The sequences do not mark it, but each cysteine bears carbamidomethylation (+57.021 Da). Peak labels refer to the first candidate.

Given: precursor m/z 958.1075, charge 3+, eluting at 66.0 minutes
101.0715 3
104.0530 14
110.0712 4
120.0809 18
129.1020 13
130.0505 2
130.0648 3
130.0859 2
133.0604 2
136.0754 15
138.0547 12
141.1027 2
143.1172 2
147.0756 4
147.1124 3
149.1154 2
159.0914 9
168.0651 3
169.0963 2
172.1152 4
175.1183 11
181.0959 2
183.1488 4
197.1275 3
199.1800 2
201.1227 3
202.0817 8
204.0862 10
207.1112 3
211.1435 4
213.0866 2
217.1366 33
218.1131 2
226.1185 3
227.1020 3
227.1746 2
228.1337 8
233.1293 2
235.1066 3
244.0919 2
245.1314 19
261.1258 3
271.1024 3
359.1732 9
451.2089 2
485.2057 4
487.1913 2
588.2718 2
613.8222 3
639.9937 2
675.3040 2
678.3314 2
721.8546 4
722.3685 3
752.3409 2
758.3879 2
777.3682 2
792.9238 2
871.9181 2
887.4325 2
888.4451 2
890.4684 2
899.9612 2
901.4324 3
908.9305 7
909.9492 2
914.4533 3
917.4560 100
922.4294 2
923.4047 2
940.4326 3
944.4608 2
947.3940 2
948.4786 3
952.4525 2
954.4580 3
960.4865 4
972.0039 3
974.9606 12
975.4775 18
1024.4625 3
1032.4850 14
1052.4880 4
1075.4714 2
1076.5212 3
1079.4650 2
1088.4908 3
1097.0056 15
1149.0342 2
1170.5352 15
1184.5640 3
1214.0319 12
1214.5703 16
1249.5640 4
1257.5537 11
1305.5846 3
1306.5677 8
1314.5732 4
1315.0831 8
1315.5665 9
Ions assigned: 917.4560 y15²⁺, 217.1366 a2, 245.1314 b2, 120.0809 immonium F, 1097.0056 y18²⁺, 1170.5352 y19²⁺, 104.0530 immonium M, 1032.4850 y17²⁺, 974.9606 y16²⁺, 1214.0319 y20²⁺, 175.1183 y1, 1257.5537 y21²⁺, 359.1732 b3, 202.0817 NS internal, 1315.0831 y22²⁺ 13C, 228.1337 LN internal, 908.9305 y15-NH3²⁺, 110.0712 immonium H, 721.8546 y12²⁺, 1314.5732 y22²⁺, 201.1227 SI internal, 613.8222 y10²⁺, 1088.4908 y18-NH3²⁺, 235.1066 SF internal, 1305.5846 y22-H2O²⁺, 207.1112 SF-CO internal, 213.0866 DP internal, 199.1800 IL-CO internal, 244.0919 EN internal, 227.1746 IL internal, 1075.4714 b19-H2O²⁺
Leading candidate: MLNSSFEDDPFFSESILAHRENMR, fairly confident
Modified residues: none
Theoretical neutral mass: 2871.2956 Da
Error: +1.8 ppm
Source protein: Myeloid leukemia factor 1 (MLF1, P58340)
Location: 4-27
Taxon: Homo sapiens
Neutral mass: 2871.301 Da

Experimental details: The specimen is from Homo sapiens. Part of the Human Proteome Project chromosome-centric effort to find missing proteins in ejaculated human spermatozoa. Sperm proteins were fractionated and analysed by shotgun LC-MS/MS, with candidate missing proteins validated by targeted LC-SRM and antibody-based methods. Sample details: material: ejaculated spermatozoa. Enzyme: trypsin. Precursors were fragmented using HCD.